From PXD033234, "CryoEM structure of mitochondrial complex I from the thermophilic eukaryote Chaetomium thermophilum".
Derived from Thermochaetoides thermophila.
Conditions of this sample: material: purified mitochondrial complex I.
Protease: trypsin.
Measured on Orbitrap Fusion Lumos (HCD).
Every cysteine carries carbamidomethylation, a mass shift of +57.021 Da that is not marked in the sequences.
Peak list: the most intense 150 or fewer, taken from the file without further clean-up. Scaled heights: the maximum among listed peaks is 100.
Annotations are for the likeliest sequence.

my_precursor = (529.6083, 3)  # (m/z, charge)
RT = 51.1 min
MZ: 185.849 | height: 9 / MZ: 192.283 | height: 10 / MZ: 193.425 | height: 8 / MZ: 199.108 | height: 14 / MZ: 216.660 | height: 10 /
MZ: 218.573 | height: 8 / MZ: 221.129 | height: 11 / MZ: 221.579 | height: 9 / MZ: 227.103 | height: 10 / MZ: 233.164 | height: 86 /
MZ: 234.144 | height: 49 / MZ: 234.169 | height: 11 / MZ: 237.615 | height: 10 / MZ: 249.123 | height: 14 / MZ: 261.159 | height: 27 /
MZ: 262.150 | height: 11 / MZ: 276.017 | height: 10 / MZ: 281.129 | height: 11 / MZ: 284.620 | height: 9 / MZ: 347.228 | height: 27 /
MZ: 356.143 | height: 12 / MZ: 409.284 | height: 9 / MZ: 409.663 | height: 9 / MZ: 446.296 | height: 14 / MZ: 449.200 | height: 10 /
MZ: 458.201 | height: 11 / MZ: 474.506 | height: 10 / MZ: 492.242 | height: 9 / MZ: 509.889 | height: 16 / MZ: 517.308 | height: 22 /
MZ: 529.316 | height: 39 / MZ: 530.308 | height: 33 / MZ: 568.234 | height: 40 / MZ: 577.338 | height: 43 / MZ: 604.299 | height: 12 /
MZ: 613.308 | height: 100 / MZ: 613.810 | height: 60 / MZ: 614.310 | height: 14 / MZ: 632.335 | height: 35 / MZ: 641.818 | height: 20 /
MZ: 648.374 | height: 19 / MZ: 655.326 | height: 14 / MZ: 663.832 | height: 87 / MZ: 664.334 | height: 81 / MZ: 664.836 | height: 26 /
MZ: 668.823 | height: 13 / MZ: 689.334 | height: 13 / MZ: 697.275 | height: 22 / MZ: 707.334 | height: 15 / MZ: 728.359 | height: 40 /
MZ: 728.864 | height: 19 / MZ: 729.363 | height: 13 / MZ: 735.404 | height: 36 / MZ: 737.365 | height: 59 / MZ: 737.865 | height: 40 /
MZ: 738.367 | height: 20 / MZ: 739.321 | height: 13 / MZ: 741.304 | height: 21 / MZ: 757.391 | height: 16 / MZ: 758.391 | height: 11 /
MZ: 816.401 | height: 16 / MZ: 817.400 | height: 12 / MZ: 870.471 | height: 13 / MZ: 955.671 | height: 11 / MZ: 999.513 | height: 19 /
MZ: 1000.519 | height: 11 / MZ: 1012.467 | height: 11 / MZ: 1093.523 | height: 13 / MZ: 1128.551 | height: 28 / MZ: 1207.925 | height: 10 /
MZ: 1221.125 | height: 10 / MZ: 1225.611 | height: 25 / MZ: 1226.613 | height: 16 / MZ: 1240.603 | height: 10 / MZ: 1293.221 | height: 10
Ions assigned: 234.14 y2 +SK | 347.23 y3 +L | 446.30 y4 +V | 577.34 y5 +M | 648.37 y6 +A | 735.40 y7 +S | 999.51 y9 +E(+21.98)I | 1128.55 y10 +E | 1225.61 y11 +P | 613.31 y11²⁺ | 663.83 y12²⁺ +T | 737.37 y13²⁺ +F | 261.16 b2 +IF | 739.32 b6 | 604.30 y11-H2O²⁺ | 728.36 y13-H2O²⁺ | 233.16 a2 | 199.11 int. TP | 221.13 int. FT-CO | 227.10 int. PE | 249.12 int. FT | 234.17 a2+i | 613.81 y11²⁺+i | 614.31 y11²⁺+2i | 664.33 y12²⁺+i | 664.84 y12²⁺+2i | 728.86 y13-H2O²⁺+i | 729.36 y13-H2O²⁺+2i | 737.87 y13²⁺+i | 738.37 y13²⁺+2i | 1000.52 y9+i | 1226.61 y11+i
Proposed peptide: IFTPEEISAMVLSK with a sodium ion in place of a proton (+21.982 Da); the site is not settled
Confidence: 90%
Alternative assignments: none in contention
Source protein: Endoplasmic reticulum chaperone BiP (CTHT_0044200, G0S916)
Position in protein: 149-162